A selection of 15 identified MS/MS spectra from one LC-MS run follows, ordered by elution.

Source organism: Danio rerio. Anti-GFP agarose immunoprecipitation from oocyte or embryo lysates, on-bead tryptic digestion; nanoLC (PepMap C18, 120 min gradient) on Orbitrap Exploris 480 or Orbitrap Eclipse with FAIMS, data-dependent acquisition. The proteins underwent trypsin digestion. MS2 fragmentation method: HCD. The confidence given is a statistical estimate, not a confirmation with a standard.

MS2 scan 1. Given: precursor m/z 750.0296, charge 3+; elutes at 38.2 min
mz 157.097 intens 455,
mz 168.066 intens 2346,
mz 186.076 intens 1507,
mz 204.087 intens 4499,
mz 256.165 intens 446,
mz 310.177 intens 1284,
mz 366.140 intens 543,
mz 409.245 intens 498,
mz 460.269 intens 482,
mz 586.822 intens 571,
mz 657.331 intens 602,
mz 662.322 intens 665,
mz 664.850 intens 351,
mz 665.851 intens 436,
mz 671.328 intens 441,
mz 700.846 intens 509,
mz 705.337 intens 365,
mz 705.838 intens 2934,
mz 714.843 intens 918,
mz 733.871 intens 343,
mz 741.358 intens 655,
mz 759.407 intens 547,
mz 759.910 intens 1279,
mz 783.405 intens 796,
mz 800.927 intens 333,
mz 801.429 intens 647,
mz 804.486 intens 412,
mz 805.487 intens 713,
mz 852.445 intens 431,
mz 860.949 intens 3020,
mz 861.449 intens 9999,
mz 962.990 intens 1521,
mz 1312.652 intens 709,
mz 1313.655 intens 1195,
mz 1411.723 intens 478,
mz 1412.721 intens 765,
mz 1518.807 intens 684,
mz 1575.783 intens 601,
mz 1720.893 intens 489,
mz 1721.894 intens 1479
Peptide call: GVVINRPN(HexNAc2Hex2)GSDVYK, probability 90%
Explained peaks:
310.177: y2 +YK
409.245: y3 +V
157.097: b2 +GV
256.165: b3 +V
168.066: oxonium HexNAc-2H2O
186.076: oxonium HexNAc-H2O
204.087: oxonium HexNAc
366.140: oxonium HexHexNAc
759.407: Y0^2
860.949: Y1^2
1720.893: Y1

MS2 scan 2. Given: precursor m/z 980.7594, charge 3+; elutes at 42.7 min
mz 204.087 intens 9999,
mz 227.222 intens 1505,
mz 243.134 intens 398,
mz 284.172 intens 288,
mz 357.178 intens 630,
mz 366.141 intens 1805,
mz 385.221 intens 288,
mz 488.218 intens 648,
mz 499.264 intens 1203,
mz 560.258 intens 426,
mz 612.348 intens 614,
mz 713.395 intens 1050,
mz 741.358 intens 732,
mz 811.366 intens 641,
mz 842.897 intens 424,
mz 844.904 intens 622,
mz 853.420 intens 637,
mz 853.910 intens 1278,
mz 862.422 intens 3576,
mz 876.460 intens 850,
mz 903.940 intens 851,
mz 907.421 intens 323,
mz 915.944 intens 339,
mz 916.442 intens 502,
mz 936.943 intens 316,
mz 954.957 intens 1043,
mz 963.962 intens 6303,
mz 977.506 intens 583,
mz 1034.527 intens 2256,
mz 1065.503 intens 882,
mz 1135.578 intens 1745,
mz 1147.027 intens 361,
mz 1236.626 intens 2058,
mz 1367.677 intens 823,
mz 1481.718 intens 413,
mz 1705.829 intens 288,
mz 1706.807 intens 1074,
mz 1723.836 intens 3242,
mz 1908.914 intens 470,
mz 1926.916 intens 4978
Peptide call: LEN(HexNAc2Hex5)MTTGTYTINTHK, probability 90%
Explained peaks:
284.172: y2 +HK
385.221: y3 +T
499.264: y4 +N
612.348: y5 +I
713.395: y6 +T
876.460: y7 +Y
977.506: y8 +T
1034.527: y9 +G
1135.578: y10 +T
1236.626: y11 +T
1367.677: y12 +M
1481.718: y13 +N
741.358: y13^2
243.134: b2 +LE
357.178: b3 +N
488.218: b4 +M
204.087: oxonium HexNAc
366.141: oxonium HexHexNAc
862.422: Y0^2
963.962: Y1^2
1065.503: Y2^2
1723.836: Y0
1926.916: Y1

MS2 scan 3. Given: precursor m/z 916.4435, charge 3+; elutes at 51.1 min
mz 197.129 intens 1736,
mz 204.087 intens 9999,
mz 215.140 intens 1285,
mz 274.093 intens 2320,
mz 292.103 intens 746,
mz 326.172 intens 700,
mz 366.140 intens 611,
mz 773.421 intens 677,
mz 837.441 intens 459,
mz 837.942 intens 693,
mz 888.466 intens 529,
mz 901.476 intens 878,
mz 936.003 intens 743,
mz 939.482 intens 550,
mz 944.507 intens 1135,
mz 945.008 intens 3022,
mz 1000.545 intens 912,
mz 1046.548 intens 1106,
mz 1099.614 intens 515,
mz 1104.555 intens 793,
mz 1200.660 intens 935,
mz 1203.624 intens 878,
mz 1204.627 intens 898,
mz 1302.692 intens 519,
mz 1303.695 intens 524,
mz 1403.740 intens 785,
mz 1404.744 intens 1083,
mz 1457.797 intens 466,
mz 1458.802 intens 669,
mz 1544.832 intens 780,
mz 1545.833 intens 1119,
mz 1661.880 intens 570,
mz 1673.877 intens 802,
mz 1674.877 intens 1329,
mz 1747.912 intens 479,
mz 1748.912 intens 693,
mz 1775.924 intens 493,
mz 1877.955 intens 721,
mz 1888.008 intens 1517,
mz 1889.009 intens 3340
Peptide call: LTESGSLTVVSSPRPTEK plus O-linked sugar of composition HexNAc2Hex1NeuAc1 (+859.307 Da), site not determined, probability 90%
Explained peaks:
901.476: y8
1000.545: y9 +V
1099.614: y10 +V
1200.660: y11 +T
1457.797: y14 +GSL
1544.832: y15 +S
1673.877: y16 +E
837.441: y16^2
215.140: b2 +LT
888.466: b9
197.129: b2-H2O
326.172: b3-H2O
204.087: oxonium HexNAc
274.093: oxonium NeuAc-H2O
292.103: oxonium NeuAc
366.140: oxonium HexHexNAc
944.507: Y0^2
1888.008: Y0
837.942: y16^2 isotope
1458.802: y14 isotope
1545.833: y15 isotope
1674.877: y16 isotope
1889.009: Y0 isotope

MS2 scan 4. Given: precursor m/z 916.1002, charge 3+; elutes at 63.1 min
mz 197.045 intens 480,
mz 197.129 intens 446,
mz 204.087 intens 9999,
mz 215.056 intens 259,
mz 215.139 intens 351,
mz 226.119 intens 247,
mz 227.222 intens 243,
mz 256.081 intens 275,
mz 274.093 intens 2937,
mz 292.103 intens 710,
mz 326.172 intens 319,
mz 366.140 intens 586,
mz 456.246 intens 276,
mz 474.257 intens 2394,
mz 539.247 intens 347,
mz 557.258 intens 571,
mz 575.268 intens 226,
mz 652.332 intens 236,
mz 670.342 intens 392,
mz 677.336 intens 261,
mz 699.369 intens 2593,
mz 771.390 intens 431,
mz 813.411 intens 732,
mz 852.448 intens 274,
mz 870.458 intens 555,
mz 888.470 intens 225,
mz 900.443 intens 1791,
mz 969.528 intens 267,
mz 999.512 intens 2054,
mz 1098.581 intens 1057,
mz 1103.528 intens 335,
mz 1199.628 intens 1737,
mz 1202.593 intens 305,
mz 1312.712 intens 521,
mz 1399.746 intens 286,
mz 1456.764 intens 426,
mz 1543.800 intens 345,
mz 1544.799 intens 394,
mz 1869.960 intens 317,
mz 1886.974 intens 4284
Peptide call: LTESGSLTVVSNPQPTEK + O-linked sugar of composition HexNAc2Hex1NeuAc1 (+859.307 Da) (site open), probability 90%
Explained peaks:
474.257: y4
699.369: y6 +PQ
813.411: y7 +N
900.443: y8 +S
999.512: y9 +V
1098.581: y10 +V
1199.628: y11 +T
1312.712: y12 +L
1399.746: y13 +S
1456.764: y14 +G
1543.800: y15 +S
215.139: b2 +LT
575.268: b6
888.470: b9 +LTV
456.246: y4-H2O
197.129: b2-H2O
326.172: b3-H2O
557.258: b6-H2O
670.342: b7-H2O
771.390: b8-H2O
870.458: b9-H2O
969.528: b10-H2O
204.087: oxonium HexNAc
274.093: oxonium NeuAc-H2O
292.103: oxonium NeuAc
366.140: oxonium HexHexNAc
1886.974: Y0
226.119: int PQ
1544.799: y15 isotope

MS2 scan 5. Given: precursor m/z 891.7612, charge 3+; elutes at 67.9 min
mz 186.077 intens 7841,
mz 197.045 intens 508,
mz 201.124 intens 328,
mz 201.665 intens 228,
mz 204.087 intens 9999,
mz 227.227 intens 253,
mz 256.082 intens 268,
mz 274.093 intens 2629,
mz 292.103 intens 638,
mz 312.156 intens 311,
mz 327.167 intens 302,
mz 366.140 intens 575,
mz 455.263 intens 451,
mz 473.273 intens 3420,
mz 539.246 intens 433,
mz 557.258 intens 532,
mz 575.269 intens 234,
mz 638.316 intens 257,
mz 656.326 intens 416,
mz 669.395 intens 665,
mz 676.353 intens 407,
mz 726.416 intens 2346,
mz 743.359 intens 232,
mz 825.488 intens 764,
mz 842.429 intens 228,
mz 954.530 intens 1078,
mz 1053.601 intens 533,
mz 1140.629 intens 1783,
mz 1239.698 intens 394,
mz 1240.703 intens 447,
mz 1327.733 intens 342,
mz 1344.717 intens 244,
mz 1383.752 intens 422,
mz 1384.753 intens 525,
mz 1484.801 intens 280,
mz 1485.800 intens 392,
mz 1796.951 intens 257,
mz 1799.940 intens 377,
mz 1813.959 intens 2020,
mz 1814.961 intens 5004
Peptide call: VTETGSVSVEVGPVPTQK with O-linked sugar of composition HexNAc2Hex1NeuAc1 (+859.307 Da); the site is not settled, probability 90%
Explained peaks:
473.273: y4
669.395: y6 +PV
726.416: y7 +G
825.488: y8 +V
954.530: y9 +E
1053.601: y10 +V
1140.629: y11 +S
1239.698: y12 +V
1383.752: y14 +GS
1484.801: y15 +T
201.124: b2 +VT
575.269: b6
455.263: y4-H2O
312.156: b3-H2O
557.258: b6-H2O
656.326: b7-H2O
743.359: b8-H2O
842.429: b9-H2O
186.077: oxonium HexNAc-H2O
204.087: oxonium HexNAc
274.093: oxonium NeuAc-H2O
292.103: oxonium NeuAc
366.140: oxonium HexHexNAc
1813.959: Y0
327.167: int PTQ
1240.703: y12 isotope
1384.753: y14 isotope
1485.800: y15 isotope

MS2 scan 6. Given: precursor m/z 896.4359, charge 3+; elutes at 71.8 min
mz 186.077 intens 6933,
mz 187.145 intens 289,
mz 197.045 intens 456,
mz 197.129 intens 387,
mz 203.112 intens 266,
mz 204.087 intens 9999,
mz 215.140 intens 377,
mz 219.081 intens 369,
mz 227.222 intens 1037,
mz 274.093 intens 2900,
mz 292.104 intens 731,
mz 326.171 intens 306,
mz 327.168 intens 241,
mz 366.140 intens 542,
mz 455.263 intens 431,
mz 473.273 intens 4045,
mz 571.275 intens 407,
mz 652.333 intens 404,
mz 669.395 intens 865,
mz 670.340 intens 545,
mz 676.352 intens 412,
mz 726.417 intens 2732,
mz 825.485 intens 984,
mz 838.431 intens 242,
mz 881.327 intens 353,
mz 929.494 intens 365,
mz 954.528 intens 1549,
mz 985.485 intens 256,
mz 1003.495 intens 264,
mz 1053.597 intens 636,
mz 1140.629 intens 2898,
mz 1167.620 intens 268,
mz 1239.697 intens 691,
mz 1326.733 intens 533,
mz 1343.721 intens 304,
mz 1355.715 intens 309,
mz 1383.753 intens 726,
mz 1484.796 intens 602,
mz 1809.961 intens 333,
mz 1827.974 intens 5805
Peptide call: LTETGSVSVEVGPVPTQK and O-linked sugar of composition HexNAc2Hex1NeuAc1 (+859.307 Da), position not fixed by the fragments, probability 90%
Explained peaks:
473.273: y4
669.395: y6 +PV
726.417: y7 +G
825.485: y8 +V
954.528: y9 +E
1053.597: y10 +V
1140.629: y11 +S
1239.697: y12 +V
1326.733: y13 +S
1383.753: y14 +G
1484.796: y15 +T
215.140: b2 +LT
1003.495: b10
1355.715: b14
455.263: y4-H2O
197.129: b2-H2O
326.171: b3-H2O
571.275: b6-H2O
670.340: b7-H2O
985.485: b10-H2O
187.145: a2
186.077: oxonium HexNAc-H2O
204.087: oxonium HexNAc
274.093: oxonium NeuAc-H2O
292.104: oxonium NeuAc
366.140: oxonium HexHexNAc
1827.974: Y0
327.168: int PTQ

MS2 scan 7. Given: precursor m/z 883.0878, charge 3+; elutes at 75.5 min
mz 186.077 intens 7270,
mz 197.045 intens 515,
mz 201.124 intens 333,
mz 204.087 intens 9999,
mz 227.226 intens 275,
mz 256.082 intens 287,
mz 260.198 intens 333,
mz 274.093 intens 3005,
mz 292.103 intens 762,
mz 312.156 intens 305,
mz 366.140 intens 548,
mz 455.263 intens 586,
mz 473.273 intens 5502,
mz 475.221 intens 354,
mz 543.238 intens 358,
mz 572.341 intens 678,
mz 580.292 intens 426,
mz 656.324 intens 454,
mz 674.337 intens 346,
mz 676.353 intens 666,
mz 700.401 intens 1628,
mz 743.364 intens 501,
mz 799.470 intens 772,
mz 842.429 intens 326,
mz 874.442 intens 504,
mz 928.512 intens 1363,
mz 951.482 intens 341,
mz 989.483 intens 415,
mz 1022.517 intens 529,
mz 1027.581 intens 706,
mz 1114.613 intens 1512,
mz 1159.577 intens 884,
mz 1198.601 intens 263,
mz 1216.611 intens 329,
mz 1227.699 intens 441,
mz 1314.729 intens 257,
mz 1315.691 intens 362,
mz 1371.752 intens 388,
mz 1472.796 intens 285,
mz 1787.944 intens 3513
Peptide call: VTDTGSLSVEVGAVPTQK and O-linked sugar of composition HexNAc2Hex1NeuAc1 (+859.307 Da), position not fixed by the fragments, probability 90%
Explained peaks:
473.273: y4
572.341: y5 +V
700.401: y7 +GA
799.470: y8 +V
928.512: y9 +E
1027.581: y10 +V
1114.613: y11 +S
1227.699: y12 +L
1314.729: y13 +S
1371.752: y14 +G
1472.796: y15 +T
201.124: b2 +VT
674.337: b7
989.483: b10 +SVE
1216.611: b13 +VGA
455.263: y4-H2O
543.238: b6-H2O
656.324: b7-H2O
743.364: b8-H2O
842.429: b9-H2O
1198.601: b13-H2O
186.077: oxonium HexNAc-H2O
204.087: oxonium HexNAc
274.093: oxonium NeuAc-H2O
292.103: oxonium NeuAc
366.140: oxonium HexHexNAc
1787.944: Y0

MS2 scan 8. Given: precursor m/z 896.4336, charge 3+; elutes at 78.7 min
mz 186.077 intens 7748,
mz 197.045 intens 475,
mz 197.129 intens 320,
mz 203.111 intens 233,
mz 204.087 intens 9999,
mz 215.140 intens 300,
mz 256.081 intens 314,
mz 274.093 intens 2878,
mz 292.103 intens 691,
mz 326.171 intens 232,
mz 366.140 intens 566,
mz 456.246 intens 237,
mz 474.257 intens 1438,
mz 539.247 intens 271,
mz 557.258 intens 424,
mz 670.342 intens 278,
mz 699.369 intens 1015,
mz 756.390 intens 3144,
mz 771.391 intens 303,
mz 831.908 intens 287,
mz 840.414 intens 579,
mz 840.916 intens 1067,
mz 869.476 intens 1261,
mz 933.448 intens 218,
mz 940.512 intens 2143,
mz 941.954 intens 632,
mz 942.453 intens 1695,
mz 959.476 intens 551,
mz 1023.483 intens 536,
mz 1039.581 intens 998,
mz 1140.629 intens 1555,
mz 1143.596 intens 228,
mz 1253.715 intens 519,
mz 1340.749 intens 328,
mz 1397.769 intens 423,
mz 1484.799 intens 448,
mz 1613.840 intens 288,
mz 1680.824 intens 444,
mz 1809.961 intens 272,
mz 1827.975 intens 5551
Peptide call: LTESGSLTVALGPQPTEK + O-linked sugar of composition HexNAc2Hex1NeuAc1 (+859.307 Da) (site open), probability 90%
Explained peaks:
474.257: y4
699.369: y6 +PQ
756.390: y7 +G
869.476: y8 +L
940.512: y9 +A
1039.581: y10 +V
1140.629: y11 +T
1253.715: y12 +L
1340.749: y13 +S
1397.769: y14 +G
1484.799: y15 +S
1613.840: y16 +E
215.140: b2 +LT
456.246: y4-H2O
197.129: b2-H2O
326.171: b3-H2O
557.258: b6-H2O
670.342: b7-H2O
771.391: b8-H2O
186.077: oxonium HexNAc-H2O
204.087: oxonium HexNAc
274.093: oxonium NeuAc-H2O
292.103: oxonium NeuAc
366.140: oxonium HexHexNAc
1827.975: Y0

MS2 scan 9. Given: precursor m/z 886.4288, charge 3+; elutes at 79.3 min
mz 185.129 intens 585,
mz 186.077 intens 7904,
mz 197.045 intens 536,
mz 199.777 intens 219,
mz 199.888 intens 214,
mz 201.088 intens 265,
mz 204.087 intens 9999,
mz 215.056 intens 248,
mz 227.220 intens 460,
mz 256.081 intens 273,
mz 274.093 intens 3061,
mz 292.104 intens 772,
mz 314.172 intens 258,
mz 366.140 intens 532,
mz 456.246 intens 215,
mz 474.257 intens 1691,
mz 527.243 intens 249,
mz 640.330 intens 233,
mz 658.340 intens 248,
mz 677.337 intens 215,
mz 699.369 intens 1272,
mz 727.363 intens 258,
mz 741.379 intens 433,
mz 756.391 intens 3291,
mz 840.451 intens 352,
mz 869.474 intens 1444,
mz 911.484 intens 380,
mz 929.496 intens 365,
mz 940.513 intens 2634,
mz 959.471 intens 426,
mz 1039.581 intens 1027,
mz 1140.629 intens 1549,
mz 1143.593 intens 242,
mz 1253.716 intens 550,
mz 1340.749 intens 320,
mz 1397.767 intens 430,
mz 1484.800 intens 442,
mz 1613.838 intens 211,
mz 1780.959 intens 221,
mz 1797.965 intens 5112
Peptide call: LAESGSLTVALGPQPTEK with O-linked sugar of composition HexNAc2Hex1NeuAc1 (+859.307 Da); the site is not settled, probability 90%
Explained peaks:
474.257: y4
699.369: y6 +PQ
756.391: y7 +G
869.474: y8 +L
940.513: y9 +A
1039.581: y10 +V
1140.629: y11 +T
1253.716: y12 +L
1340.749: y13 +S
1397.767: y14 +G
1484.800: y15 +S
1613.838: y16 +E
185.129: b2 +LA
314.172: b3 +E
658.340: b7
929.496: b10 +TVA
456.246: y4-H2O
527.243: b6-H2O
640.330: b7-H2O
741.379: b8-H2O
840.451: b9-H2O
911.484: b10-H2O
186.077: oxonium HexNAc-H2O
204.087: oxonium HexNAc
274.093: oxonium NeuAc-H2O
292.104: oxonium NeuAc
366.140: oxonium HexHexNAc
1797.965: Y0
201.088: int AE

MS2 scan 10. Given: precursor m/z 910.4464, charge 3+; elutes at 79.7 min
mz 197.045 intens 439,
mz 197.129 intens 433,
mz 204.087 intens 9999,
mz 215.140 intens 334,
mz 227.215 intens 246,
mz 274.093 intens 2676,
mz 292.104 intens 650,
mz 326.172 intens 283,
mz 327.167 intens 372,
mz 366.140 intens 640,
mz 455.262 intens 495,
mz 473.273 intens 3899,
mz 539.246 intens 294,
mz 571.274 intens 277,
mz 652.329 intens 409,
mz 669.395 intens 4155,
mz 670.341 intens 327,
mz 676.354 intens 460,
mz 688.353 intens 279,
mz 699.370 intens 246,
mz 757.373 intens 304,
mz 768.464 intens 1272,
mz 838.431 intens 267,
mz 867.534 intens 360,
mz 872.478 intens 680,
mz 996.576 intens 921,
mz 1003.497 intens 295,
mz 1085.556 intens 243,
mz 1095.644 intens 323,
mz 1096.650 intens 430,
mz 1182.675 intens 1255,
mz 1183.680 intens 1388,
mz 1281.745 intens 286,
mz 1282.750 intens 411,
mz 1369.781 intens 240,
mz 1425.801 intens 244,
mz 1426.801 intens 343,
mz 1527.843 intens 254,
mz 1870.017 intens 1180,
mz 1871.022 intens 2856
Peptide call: LTETGSVSVEVVPVPTQK, carrying O-linked sugar of composition HexNAc2Hex1NeuAc1 (+859.307 Da) at an undetermined site, probability 90%
Explained peaks:
473.273: y4
669.395: y6 +PV
768.464: y7 +V
867.534: y8 +V
996.576: y9 +E
1095.644: y10 +V
1182.675: y11 +S
1281.745: y12 +V
1425.801: y14 +GS
215.140: b2 +LT
688.353: b7
1003.497: b10 +SVE
455.262: y4-H2O
197.129: b2-H2O
326.172: b3-H2O
571.274: b6-H2O
670.341: b7-H2O
757.373: b8-H2O
204.087: oxonium HexNAc
274.093: oxonium NeuAc-H2O
292.104: oxonium NeuAc
366.140: oxonium HexHexNAc
1870.017: Y0
327.167: int PTQ
1096.650: y10 isotope
1183.680: y11 isotope
1282.750: y12 isotope
1426.801: y14 isotope

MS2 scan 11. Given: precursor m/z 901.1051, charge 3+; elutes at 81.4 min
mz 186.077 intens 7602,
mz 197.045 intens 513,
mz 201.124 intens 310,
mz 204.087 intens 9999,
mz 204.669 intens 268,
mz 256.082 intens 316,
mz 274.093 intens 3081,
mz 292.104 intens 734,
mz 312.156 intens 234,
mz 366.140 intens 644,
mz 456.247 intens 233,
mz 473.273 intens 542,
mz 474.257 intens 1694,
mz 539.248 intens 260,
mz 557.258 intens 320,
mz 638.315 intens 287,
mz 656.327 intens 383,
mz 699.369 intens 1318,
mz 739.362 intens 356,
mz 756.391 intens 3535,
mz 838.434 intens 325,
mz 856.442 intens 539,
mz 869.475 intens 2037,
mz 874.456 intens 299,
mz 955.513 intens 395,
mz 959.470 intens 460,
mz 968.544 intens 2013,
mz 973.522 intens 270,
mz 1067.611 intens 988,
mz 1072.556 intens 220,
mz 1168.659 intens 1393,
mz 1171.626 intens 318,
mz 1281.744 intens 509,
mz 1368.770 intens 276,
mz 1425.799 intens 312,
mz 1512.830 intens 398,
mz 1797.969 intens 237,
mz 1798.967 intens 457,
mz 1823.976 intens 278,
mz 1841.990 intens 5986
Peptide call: VTESGSLTVVLGPQPTEK plus O-linked sugar of composition HexNAc2Hex1NeuAc1 (+859.307 Da), site not determined, probability 90%
Explained peaks:
474.257: y4
699.369: y6 +PQ
756.391: y7 +G
869.475: y8 +L
968.544: y9 +V
1067.611: y10 +V
1168.659: y11 +T
1281.744: y12 +L
1368.770: y13 +S
1425.799: y14 +G
1512.830: y15 +S
201.124: b2 +VT
874.456: b9
973.522: b10 +V
456.247: y4-H2O
739.362: y7-NH3
312.156: b3-H2O
656.327: b7-H2O
856.442: b9-H2O
955.513: b10-H2O
186.077: oxonium HexNAc-H2O
204.087: oxonium HexNAc
274.093: oxonium NeuAc-H2O
292.104: oxonium NeuAc
366.140: oxonium HexHexNAc
1841.990: Y0

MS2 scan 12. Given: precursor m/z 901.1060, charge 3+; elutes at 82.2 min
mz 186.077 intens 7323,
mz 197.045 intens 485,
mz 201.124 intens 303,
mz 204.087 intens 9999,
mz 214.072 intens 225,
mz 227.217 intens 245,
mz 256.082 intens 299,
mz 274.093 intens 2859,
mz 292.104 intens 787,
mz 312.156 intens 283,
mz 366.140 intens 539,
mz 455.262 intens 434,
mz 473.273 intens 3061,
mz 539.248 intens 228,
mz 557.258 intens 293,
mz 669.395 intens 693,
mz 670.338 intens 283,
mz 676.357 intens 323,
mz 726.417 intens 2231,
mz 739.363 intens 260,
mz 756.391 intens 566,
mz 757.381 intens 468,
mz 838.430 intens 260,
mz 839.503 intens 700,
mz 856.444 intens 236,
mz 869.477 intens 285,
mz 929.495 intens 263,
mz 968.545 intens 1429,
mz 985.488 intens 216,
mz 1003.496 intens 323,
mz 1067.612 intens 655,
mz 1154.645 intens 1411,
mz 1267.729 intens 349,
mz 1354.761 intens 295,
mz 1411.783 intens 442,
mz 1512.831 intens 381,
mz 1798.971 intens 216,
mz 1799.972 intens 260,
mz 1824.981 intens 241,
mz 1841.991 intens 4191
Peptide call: VTETGSLSVEIGPVPTQK and O-linked sugar of composition HexNAc2Hex1NeuAc1 (+859.307 Da), position not fixed by the fragments, probability 90%
Explained peaks:
473.273: y4
669.395: y6 +PV
726.417: y7 +G
839.503: y8 +I
968.545: y9 +E
1067.612: y10 +V
1154.645: y11 +S
1267.729: y12 +L
1354.761: y13 +S
1411.783: y14 +G
1512.831: y15 +T
201.124: b2 +VT
1003.496: b10
455.262: y4-H2O
312.156: b3-H2O
557.258: b6-H2O
670.338: b7-H2O
757.381: b8-H2O
856.444: b9-H2O
985.488: b10-H2O
186.077: oxonium HexNAc-H2O
204.087: oxonium HexNAc
274.093: oxonium NeuAc-H2O
292.104: oxonium NeuAc
366.140: oxonium HexHexNAc
1841.991: Y0

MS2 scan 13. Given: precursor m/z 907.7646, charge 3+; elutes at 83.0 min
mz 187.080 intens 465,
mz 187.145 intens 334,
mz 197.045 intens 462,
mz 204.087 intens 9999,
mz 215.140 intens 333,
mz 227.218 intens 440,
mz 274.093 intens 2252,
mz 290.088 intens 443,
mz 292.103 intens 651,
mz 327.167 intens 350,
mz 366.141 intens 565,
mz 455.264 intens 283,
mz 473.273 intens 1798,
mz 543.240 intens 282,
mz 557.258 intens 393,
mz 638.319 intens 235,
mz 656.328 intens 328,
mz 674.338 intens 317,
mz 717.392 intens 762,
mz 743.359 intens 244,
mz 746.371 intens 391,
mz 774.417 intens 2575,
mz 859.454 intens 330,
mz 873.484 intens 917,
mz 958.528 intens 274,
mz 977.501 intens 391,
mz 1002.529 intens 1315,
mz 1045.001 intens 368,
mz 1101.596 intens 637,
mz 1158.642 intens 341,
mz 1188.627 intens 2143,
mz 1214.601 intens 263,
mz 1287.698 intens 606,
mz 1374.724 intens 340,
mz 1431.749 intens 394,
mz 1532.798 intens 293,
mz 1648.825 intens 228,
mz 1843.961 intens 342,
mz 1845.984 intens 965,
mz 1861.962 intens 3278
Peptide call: ITDTGSVSVEVGPFPTQK + O-linked sugar of composition HexNAc2Hex1NeuAc1 (+859.307 Da) (site open), probability 90%
Explained peaks:
473.273: y4
717.392: y6 +PF
774.417: y7 +G
873.484: y8 +V
1002.529: y9 +E
1101.596: y10 +V
1188.627: y11 +S
1287.698: y12 +V
1374.724: y13 +S
1431.749: y14 +G
1532.798: y15 +T
215.140: b2 +IT
674.338: b7
455.264: y4-H2O
557.258: b6-H2O
656.328: b7-H2O
743.359: b8-H2O
187.145: a2
204.087: oxonium HexNAc
274.093: oxonium NeuAc-H2O
292.103: oxonium NeuAc
366.141: oxonium HexHexNAc
1861.962: Y0
327.167: int PTQ

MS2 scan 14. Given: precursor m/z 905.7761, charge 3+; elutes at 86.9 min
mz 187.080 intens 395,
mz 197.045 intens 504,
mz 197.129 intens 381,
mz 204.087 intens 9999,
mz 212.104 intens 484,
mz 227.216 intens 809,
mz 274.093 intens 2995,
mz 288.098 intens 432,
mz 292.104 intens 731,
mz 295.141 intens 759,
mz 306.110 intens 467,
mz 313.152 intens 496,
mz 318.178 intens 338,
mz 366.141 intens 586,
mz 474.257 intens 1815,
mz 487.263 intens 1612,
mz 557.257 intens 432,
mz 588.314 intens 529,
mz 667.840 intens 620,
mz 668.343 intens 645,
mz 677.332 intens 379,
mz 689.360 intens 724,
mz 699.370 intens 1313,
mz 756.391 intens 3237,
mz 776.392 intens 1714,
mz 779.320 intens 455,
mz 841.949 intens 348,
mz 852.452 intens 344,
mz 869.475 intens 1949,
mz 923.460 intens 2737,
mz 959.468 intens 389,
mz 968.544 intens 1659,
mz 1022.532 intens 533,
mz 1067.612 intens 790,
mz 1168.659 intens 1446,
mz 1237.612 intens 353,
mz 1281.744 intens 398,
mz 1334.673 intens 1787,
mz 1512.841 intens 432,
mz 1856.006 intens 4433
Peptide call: LTESGSLTVVLGPQPTEK plus O-linked sugar of composition HexNAc2Hex1NeuAc1 (+859.307 Da), site not determined, probability 90%
Explained peaks:
474.257: y4
699.370: y6 +PQ
756.391: y7 +G
869.475: y8 +L
968.544: y9 +V
1067.612: y10 +V
1168.659: y11 +T
1281.744: y12 +L
1512.841: y15 +SGS
852.452: y8-NH3
197.129: b2-H2O
557.257: b6-H2O
204.087: oxonium HexNAc
274.093: oxonium NeuAc-H2O
292.104: oxonium NeuAc
366.141: oxonium HexHexNAc
1856.006: Y0

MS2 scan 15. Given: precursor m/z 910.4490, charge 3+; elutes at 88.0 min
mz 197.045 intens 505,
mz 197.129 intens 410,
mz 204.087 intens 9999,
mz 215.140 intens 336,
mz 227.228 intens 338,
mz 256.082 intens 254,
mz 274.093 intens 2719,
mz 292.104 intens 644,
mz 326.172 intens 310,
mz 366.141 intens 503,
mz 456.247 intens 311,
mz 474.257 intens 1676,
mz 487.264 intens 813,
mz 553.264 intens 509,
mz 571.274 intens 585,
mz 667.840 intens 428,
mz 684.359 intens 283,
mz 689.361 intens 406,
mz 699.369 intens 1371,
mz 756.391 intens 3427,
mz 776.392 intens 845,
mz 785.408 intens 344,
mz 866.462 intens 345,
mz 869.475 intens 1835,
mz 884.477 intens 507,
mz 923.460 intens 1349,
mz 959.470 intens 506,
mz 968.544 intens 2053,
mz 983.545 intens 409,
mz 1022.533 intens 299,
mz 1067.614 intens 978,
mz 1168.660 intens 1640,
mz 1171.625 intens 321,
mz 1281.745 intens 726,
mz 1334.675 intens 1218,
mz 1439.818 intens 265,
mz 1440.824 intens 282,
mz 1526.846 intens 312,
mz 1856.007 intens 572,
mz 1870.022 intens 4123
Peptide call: LTESGTLTVVLGPQPTEK + O-linked sugar of composition HexNAc2Hex1NeuAc1 (+859.307 Da) (site open), probability 90%
Explained peaks:
474.257: y4
699.369: y6 +PQ
756.391: y7 +G
869.475: y8 +L
968.544: y9 +V
1067.614: y10 +V
1168.660: y11 +T
1281.745: y12 +L
1439.818: y14 +GT
1526.846: y15 +S
215.140: b2 +LT
456.247: y4-H2O
197.129: b2-H2O
326.172: b3-H2O
571.274: b6-H2O
684.359: b7-H2O
785.408: b8-H2O
884.477: b9-H2O
983.545: b10-H2O
204.087: oxonium HexNAc
274.093: oxonium NeuAc-H2O
292.104: oxonium NeuAc
366.141: oxonium HexHexNAc
1870.022: Y0
553.264: int PQPTE
1440.824: y14 isotope